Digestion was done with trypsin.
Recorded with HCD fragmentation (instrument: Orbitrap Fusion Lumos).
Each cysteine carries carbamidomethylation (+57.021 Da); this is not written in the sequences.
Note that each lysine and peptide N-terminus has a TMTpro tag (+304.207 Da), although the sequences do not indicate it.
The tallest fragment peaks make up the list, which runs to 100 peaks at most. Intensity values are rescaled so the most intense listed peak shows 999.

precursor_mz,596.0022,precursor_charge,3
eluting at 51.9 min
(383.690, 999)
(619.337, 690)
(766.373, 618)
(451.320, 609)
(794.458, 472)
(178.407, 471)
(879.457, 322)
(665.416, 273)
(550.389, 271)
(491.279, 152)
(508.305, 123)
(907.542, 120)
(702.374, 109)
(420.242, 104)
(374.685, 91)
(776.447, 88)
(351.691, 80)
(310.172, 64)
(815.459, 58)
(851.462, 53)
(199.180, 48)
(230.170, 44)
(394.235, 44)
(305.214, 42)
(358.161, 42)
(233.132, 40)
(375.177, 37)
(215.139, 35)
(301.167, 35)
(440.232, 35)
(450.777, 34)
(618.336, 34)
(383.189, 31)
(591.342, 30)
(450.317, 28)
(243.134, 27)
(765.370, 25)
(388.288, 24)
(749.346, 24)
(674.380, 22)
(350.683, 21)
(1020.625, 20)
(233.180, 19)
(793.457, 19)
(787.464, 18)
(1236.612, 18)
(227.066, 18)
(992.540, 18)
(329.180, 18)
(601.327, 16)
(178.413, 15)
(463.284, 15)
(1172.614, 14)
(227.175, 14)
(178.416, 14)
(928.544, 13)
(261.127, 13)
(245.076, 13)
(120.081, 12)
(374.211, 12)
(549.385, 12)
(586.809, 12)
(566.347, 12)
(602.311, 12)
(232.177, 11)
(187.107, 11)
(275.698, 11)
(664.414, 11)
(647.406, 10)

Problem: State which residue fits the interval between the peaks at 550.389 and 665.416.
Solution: The distance between the peaks is 115.027, which fits the residue mass of aspartate (D), 115.027.

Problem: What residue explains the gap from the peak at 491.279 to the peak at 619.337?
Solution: That is a gap of 128.058, so it matches glutamine (Q) (residue mass 128.059).

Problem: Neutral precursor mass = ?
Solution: First m/z − 1.00728, then × 3: 1784.985 Da.

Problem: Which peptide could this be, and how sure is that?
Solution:
* DAQM(+15.99)LIEDVK, probability 99%

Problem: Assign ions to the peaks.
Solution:
internal LI-CO 199.180
internal IE-CO 215.139
internal ED-H2O 227.066
internal LI 227.175
internal M(+15.99)L-CO 233.132
internal IE 243.134
internal ED 245.076
internal M(+15.99)L 261.127
y2++ 275.698
cleaved tag 305.214
internal IED 358.161
internal M(+15.99)LI 374.211
b1 420.242
y1 451.320
a2 463.284
b2 491.279
y2 550.389
a3 591.342
b3-H2O 601.327
b3-NH3 602.311
b3 619.337
y3-H2O 647.406
y3 665.416
b4-CH4SO 702.374
b4-NH3 749.346
b4 766.373
y4-H2O 776.447
y4 794.458
b5-CH4SO 815.459
a5 851.462
b5 879.457
y5 907.542
b6-CH4SO 928.544
b6 992.540
y6 1020.625
b8-CH4SO 1172.614
b8 1236.612

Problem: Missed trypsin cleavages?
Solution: Missed cleavages: none.